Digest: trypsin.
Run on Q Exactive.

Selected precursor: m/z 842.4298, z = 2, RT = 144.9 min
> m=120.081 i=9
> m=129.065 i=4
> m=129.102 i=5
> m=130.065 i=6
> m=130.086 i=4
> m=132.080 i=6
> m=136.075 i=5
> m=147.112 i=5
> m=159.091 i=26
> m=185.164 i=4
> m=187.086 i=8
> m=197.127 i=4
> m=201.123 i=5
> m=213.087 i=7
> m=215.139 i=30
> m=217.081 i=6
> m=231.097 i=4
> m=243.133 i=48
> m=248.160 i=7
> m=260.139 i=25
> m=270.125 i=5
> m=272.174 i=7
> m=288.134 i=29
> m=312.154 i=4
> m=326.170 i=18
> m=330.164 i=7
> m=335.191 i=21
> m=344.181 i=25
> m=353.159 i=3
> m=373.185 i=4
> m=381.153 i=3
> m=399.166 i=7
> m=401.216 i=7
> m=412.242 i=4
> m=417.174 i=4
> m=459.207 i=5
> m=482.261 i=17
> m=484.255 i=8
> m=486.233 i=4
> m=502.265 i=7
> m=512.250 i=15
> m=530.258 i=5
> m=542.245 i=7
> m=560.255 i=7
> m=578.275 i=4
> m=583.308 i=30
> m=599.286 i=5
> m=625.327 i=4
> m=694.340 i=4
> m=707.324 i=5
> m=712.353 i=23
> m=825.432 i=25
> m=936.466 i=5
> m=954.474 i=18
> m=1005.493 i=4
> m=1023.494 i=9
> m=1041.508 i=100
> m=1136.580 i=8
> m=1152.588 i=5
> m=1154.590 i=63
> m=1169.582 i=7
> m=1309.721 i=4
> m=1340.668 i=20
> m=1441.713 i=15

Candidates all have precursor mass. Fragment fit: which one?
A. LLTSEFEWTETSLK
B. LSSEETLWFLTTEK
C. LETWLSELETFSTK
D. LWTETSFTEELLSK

C, LETWLSELETFSTK.

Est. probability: 0.99
Assignments:
- 120.08: imm F
- 129.10: y1-H2O
- 130.09: y1-NH3
- 147.11: y1
- 159.09: imm W
- 201.12: internal-LS
- 213.09: internal-ET-H2O
- 215.14: a2
- 217.08: internal-SE
- 231.10: internal-ET
- 243.13: b2
- 248.16: y2
- 260.14: internal-TW-CO
- 270.13: internal-TW-H2O
- 288.13: internal-TW
- 312.15: internal-LSE-H2O
- 326.17: b3-H2O
- 330.16: internal-LSE
- 335.19: y3
- 344.18: b3
- 399.17: internal-ETW-H2O
- 401.22: internal-TWL
- 417.17: internal-ETW
- 459.21: internal-SELE
- 482.26: y4
- 502.27: a4
- 512.25: b4-H2O
- 530.26: b4
- 583.31: y5
- 625.33: b5-H2O
- 694.34: y6-H2O
- 712.35: y6
- 825.43: y7
- 936.47: y8-H2O
- 954.47: y8
- 1023.49: y9-H2O
- 1041.51: y9
- 1136.58: y10-H2O
- 1154.59: y10
- 1340.67: y11
- 1441.71: y12